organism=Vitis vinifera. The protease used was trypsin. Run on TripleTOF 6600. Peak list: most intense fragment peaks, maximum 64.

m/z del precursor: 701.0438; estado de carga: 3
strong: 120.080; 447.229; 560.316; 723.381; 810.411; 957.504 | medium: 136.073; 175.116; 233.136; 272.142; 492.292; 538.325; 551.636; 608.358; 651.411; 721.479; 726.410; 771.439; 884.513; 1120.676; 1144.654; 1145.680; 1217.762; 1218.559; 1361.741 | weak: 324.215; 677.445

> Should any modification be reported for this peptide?
No modifications to list.

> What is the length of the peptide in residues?
18 amino acid residues.

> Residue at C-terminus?
Arginine, symbol R.

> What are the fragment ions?
y(1): 175.116
y(4): 447.229
y(5): 560.316
y(6): 723.381
y(7): 810.411
y(8): 957.504
b(6): 608.358
b(7): 721.479
b(8): 884.513
b(10): 1144.654
y(5)-NH3++: 272.142
b(12)-NH3: 1361.741
F immonium: 120.080
Y immonium: 136.073

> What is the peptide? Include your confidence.
APLLVNLYPYFSYIGNTR, 0.99

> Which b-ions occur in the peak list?
b6, b7, b8 and b10.

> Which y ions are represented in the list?
y1, y4, y5, y6, y7 and y8.